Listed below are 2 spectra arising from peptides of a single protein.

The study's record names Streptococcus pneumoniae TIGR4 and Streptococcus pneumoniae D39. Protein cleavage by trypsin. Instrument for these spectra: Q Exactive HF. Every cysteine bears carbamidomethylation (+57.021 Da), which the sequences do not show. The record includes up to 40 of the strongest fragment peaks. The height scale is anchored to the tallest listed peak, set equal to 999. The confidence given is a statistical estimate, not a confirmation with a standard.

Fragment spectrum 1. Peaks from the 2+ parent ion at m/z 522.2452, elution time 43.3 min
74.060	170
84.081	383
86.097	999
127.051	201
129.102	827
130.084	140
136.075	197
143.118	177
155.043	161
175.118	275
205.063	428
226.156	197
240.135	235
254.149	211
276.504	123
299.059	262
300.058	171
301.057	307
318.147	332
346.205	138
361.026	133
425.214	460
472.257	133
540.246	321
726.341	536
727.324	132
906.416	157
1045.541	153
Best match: M(ox)GLSVDYSR
Assignment confidence: almost certain
Interpreted peaks: immonium L/I = 86.097, y6 = 726.341, y3 = 425.214, b2 = 205.063, b3 = 318.147, y4 = 540.246, y1 = 175.118, b3-CH4SO = 254.149, immonium Y = 136.075

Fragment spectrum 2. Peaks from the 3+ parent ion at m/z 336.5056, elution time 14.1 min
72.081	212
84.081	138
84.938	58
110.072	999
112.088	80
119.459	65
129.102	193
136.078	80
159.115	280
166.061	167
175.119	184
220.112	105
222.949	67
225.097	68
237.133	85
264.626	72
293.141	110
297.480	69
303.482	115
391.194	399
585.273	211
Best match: VHSVGHSER
Assignment confidence: almost certain
Interpreted peaks: immonium H = 110.072, y3 = 391.194, immonium V = 72.081, y5 = 585.273, y1 = 175.119, y8^3+ = 303.482, y5^2+ = 293.141, b2 = 237.133, immonium R-NH3 = 112.088, y4^2+ = 264.626, HS internal = 225.097

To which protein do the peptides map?
Valine--tRNA ligase (valS, Q97S45, Streptococcus pneumoniae).

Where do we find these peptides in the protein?
MGLSVDYSR (135-143), VHSVGHSER (340-348).

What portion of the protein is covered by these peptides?
18 of 883 residues (2%).